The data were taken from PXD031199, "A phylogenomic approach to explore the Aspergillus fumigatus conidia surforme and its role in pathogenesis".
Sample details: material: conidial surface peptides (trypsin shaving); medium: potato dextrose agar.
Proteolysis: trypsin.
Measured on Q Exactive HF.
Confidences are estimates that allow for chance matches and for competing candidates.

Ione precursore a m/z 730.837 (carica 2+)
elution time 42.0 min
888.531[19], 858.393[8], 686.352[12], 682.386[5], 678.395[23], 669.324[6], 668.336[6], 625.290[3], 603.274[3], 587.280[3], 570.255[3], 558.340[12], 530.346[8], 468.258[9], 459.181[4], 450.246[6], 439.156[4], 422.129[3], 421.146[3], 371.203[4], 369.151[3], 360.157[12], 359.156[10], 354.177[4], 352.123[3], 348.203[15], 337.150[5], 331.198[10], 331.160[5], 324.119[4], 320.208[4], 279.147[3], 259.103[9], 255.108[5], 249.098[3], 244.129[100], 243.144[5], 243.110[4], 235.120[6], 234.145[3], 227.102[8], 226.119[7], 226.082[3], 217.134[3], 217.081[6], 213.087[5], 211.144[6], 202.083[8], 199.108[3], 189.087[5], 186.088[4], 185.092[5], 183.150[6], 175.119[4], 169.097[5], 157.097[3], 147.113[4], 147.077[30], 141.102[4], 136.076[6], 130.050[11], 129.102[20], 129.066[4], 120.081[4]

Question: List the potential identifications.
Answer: SEQNKVGDPFDPQ
Est. probability: 99%
Also possible: none in contention

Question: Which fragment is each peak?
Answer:
imm F	120.081
y1-H2O+	129.066
VG-CO internal	129.102
y1-NH3+	130.050
y1+	147.077
VG internal	157.097
DP-CO internal	185.092
a2+	189.087
DP internal	213.087
b2+	217.081
y2-H2O+	226.119
y2-NH3+	227.102
QN internal	243.110
NK internal	243.144
y2+	244.129
y3+	359.156
DPF internal	360.157
QNK internal	371.203
b4+	459.181
b5-NH3+	570.255
b5+	587.280
y5+	603.274
b6-H2O+	668.336
b6-NH3+	669.324
b6+	686.352
b8+	858.393

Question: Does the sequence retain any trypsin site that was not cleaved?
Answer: 1 skipped, after K5.

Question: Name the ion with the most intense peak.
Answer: Peak at m/z 244.129, assigned y2+: the last 2 residues (PQ), charge 1+.

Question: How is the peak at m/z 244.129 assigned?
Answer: The peak at m/z 244.129 belongs to y2+, i.e. the last 2 residues (PQ), charge 1+.